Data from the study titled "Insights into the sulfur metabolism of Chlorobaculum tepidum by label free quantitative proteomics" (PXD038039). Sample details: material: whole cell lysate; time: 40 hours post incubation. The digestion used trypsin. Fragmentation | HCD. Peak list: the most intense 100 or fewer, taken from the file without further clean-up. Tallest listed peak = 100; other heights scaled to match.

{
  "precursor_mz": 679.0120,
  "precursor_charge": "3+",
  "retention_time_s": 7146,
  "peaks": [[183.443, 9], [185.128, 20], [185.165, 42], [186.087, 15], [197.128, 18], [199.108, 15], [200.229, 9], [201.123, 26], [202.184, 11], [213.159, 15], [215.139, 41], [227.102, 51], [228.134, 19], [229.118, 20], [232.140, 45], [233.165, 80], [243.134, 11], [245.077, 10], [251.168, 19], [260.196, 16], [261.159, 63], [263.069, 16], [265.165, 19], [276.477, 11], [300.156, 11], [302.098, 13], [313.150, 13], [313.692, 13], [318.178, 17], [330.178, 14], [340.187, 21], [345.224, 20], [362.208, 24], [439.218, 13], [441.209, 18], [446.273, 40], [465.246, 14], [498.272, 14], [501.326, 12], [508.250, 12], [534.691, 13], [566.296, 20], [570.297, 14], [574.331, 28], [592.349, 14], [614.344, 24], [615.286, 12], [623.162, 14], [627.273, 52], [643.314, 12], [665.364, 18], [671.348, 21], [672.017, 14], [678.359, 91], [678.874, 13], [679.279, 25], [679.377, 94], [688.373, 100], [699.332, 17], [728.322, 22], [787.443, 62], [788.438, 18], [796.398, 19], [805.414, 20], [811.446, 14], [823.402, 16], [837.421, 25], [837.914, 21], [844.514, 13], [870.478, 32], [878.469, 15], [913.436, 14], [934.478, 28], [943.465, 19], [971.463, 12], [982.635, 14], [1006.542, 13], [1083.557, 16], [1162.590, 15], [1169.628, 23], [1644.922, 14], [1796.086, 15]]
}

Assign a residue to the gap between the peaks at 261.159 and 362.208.
The spacing of 101.049 matches threonine (T), whose residue mass is 101.048.

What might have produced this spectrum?
FLTPGTGQADLM[+15.9949]VNQTIGR (prob. 0.99)

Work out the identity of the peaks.
y(2) at 232.14, a(2) at 233.17, b(2) at 261.16, internal-ADL at 300.16, internal-PGTG at 313.15, y(3) at 345.22, b(3) at 362.21, internal-PGTGQ at 441.21, y(4) at 446.27, b(5)-H2O at 498.27, y(5) at 574.33, y(6)-NH3 at 671.35, y(6) at 688.37, y(7) at 787.44, y(16)-CH4SO²⁺ at 805.41, y(16)²⁺ at 837.42, y(8)-CH4SO at 870.48, y(8) at 934.48, b(11)-H2O at 1083.56, y(10) at 1162.59, y(11)-CH4SO at 1169.63

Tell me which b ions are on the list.
b2 and b3.

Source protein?
Uncharacterized protein (CT1035, Q8KDL2), residues 164 to 182.

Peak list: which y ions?
y2, y3, y4, y5, y6, y7, y8, y10 and y16.

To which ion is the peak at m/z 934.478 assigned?
m/z 934.478 = y(8); the last 8 residues (MVNQTIGR), charge 1+.